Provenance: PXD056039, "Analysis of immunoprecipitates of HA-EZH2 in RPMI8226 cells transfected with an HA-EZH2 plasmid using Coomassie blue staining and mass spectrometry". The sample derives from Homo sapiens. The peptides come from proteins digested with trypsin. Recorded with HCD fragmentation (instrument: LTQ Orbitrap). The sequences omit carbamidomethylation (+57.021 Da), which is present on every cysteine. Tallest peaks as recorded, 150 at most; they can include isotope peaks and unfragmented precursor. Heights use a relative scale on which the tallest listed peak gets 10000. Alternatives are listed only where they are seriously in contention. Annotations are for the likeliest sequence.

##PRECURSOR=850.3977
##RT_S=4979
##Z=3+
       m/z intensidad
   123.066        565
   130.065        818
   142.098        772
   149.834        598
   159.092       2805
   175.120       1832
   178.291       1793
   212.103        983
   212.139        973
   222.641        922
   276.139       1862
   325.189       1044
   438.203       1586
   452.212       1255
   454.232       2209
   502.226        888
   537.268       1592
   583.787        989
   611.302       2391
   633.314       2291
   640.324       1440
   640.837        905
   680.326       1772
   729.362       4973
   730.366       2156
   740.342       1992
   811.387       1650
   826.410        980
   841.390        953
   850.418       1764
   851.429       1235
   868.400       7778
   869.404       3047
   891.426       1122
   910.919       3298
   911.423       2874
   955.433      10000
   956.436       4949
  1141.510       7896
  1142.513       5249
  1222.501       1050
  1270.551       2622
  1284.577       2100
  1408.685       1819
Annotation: 175.12 y1, 611.30 y5, 740.34 y6, 811.39 y7, 868.40 y8, 955.43 y9, 1141.51 y10, 1284.58 y11, 910.92 y16^2, 276.14 b2, 729.36 b6, 826.41 b7, 583.79 b10^2, 633.31 b11^2, 1408.69 b12, 841.39 b14^2, 212.14 b2-64, 212.10 internal PN, 325.19 internal PNI, 438.20 internal PPEN, 454.23 internal PNIE, 537.27 internal PPENV, 680.33 internal PPENVE(me), 159.09 imm. W, 730.37 b6 M+1, 869.40 y8 M+1, 911.42 y16^2 M+1, 956.44 y9 M+1, 1142.51 y10 M+1
Interpretation: M(ox)KPNIEPPENVE(me)WSGAEASMFR
Match confidence: 60%
Next best: M(ox)KPNIEPPE(me)NVEWSGAEASMFR 25%
Protein match: Histone-lysine N-methyltransferase EZH2 (EZH2, Q15910) | Precursor neutral mass: 2548.171 Da